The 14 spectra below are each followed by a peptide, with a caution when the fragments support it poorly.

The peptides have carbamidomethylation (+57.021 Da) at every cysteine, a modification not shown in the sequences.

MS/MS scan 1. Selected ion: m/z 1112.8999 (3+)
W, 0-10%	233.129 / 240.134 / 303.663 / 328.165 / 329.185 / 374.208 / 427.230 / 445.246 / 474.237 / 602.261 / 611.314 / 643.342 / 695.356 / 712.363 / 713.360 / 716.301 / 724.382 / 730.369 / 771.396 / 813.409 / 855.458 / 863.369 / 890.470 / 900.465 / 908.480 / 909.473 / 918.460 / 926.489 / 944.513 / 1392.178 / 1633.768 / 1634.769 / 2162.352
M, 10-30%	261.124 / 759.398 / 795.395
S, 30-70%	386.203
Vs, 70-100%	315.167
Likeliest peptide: unidentified

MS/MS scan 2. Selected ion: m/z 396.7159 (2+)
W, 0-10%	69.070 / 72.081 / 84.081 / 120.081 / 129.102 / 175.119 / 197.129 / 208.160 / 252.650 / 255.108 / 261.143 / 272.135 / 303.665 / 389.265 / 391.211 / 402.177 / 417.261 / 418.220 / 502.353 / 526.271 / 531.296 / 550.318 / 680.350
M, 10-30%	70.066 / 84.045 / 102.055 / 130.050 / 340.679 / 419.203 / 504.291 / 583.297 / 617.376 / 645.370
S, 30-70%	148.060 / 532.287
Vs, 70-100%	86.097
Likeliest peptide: unassigned

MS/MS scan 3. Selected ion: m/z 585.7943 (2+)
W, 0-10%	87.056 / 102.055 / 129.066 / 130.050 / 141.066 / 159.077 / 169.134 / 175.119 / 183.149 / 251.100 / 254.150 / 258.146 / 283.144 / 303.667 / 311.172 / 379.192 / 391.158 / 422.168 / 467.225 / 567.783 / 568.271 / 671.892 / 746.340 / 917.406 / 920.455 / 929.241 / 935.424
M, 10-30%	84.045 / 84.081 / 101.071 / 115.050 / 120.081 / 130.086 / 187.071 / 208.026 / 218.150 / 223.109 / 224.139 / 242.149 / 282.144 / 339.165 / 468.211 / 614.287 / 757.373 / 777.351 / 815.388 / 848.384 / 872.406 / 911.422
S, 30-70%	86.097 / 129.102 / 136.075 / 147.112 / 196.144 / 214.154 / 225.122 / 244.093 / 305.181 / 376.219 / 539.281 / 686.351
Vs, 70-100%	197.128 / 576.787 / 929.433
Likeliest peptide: not identified

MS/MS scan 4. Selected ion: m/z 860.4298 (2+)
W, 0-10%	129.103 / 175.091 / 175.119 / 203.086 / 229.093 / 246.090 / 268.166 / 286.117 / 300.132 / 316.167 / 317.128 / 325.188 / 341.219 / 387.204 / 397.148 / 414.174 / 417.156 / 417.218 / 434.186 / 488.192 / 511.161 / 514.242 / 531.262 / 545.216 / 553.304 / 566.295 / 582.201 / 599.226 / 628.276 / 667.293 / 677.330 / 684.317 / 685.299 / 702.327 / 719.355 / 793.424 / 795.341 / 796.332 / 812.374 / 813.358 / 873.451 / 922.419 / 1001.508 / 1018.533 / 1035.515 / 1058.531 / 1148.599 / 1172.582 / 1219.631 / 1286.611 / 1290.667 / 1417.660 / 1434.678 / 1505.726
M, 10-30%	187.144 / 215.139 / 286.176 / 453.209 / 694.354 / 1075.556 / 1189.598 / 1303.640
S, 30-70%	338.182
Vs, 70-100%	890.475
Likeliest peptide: no peptide assigned

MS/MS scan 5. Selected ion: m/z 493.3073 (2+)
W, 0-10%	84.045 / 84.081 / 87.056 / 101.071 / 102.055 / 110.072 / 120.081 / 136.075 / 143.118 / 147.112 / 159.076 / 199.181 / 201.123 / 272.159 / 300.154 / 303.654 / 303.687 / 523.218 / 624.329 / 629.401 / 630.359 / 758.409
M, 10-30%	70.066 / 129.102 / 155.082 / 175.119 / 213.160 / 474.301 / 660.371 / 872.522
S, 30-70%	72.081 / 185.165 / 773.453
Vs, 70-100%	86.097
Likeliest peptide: no peptide assigned

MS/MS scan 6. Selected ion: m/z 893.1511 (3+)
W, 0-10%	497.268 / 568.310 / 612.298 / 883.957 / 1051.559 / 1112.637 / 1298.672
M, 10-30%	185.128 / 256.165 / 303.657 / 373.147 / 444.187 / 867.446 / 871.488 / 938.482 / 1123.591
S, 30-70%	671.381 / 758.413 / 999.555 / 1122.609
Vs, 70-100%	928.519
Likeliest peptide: LAAPGSALGDALAWADALAAISPNALTR (90%)
Explained peaks: 671.381 (y6); 758.413 (y7); 871.488 (y8); 185.128 (b2); 256.165 (b3); 497.268 (b6); 568.310 (b7); 373.147 (internal WAD); 444.187 (internal AWAD)

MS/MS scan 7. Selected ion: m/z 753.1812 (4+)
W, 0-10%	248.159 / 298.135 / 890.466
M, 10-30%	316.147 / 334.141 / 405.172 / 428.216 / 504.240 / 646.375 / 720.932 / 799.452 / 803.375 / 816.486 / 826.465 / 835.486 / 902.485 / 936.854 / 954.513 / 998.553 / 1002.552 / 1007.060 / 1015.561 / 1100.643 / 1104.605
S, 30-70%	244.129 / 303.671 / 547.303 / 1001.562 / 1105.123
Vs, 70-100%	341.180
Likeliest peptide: unidentified

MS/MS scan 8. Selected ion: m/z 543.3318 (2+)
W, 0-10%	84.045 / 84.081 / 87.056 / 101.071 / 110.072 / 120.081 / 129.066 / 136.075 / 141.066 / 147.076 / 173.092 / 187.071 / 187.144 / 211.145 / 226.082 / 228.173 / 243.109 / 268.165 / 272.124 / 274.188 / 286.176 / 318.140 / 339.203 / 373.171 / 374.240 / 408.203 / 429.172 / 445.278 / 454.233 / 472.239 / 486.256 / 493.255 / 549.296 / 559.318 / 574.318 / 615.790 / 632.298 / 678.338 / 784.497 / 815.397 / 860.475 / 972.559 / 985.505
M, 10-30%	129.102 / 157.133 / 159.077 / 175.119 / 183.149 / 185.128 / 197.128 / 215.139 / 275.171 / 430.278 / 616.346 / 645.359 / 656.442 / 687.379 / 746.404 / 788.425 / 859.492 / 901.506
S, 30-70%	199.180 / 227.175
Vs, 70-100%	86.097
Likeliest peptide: no confident match

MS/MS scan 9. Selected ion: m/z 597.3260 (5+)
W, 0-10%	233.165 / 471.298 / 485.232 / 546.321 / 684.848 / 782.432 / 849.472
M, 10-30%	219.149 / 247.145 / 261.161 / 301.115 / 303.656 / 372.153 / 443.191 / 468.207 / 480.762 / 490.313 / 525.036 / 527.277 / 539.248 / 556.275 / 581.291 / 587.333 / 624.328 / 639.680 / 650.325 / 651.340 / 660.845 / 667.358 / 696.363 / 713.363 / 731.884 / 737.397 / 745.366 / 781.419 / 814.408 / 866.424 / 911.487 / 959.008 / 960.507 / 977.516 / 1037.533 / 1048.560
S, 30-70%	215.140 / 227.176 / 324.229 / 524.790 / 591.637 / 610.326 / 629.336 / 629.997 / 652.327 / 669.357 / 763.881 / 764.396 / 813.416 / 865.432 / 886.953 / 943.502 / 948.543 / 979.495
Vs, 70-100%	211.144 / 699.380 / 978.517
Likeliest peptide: unknown

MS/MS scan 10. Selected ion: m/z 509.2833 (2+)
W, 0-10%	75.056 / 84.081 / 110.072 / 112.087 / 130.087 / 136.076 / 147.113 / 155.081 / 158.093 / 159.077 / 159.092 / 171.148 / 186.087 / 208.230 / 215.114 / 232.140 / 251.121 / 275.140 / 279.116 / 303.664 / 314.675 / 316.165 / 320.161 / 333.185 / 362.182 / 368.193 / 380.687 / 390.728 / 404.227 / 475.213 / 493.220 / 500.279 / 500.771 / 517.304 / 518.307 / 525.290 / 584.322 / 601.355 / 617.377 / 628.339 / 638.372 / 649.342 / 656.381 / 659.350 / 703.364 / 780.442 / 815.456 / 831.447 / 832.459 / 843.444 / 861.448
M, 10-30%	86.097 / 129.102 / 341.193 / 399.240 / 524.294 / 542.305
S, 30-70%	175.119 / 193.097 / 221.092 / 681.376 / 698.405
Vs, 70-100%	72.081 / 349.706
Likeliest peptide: GYVPGNVRR (60%); anything else (40%)
Explained peaks: 175.119 (y1); 601.355 (y5); 698.405 (y6); 349.706 (y6^2+); 399.240 (y7^2+); 221.092 (b2); 320.161 (b3); 843.444 (b8); 158.093 (y1-NH3); 584.322 (y5-NH3); 681.376 (y6-NH3); 341.193 (y6-NH3^2+); 780.442 (y7-NH3); 390.728 (y7-NH3^2+); 193.097 (a2); 815.456 (a8); 500.279 (prec-H2O^2+); 500.771 (prec-NH3^2+); 155.081 (internal PG); 368.193 (internal VPGN); 524.294 (internal PGNVR); 72.081 (imm V); 112.087 (imm R-NH3); 136.076 (imm Y)

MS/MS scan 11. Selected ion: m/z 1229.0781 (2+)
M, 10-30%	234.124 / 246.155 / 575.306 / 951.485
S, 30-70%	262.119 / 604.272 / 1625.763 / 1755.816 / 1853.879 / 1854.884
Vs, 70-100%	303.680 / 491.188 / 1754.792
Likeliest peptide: NFNDIVEGDQFEVFEVTEVAR (90%)
Explained peaks: 246.155 (y2); 575.306 (y5); 1625.763 (y14); 1754.792 (y15); 1853.879 (y16); 262.119 (b2); 491.188 (b4); 604.272 (b5); 234.124 (a2); 1854.884 (y16 13C)

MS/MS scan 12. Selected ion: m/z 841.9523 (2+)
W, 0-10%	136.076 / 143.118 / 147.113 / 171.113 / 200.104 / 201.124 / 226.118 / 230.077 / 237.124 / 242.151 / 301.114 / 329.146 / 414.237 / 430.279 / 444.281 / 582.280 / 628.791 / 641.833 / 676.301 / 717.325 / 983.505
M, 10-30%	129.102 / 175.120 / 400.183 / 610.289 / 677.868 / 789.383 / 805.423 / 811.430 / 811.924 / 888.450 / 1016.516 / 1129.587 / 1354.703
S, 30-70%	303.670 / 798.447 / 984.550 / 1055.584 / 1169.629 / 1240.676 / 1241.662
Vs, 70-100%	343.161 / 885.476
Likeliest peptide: AGLSPQLQVLNADSNR (90%)
Explained peaks: 175.120 (y1); 676.301 (y6); 789.383 (y7); 888.450 (y8); 1016.516 (y9); 1129.587 (y10); 1354.703 (y12); 677.868 (y12^2+); 242.151 (b3)

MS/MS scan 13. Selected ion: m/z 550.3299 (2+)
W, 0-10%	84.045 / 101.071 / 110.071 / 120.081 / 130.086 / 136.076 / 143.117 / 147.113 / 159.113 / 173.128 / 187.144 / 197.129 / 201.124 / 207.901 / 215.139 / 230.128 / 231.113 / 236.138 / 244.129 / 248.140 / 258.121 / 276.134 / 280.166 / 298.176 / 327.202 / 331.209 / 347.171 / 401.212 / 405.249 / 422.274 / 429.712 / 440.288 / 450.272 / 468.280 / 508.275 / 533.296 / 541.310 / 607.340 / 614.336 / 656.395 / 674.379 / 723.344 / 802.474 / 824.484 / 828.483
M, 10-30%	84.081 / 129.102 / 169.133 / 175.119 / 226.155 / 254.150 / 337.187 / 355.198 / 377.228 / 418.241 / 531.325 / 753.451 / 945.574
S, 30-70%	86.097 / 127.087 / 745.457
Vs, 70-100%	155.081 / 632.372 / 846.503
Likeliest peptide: none found

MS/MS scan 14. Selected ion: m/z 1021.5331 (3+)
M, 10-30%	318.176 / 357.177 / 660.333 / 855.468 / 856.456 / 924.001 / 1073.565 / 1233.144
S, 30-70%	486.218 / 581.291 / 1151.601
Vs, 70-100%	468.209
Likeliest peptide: unidentified

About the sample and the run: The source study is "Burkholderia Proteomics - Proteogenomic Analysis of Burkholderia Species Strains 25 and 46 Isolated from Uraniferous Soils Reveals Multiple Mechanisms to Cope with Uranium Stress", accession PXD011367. The sample was obtained from Burkholderia sp. H5.7(2011). Sample conditions: strain: SRS-46; genome: SAMN08567954; material: cells; treatment: uranyl nitrate; dose: 1000 µM uranium; time: 1 day; medium: 4 M medium with 0.04% yeast extract. Protease: trypsin. Instrument: Q Exactive.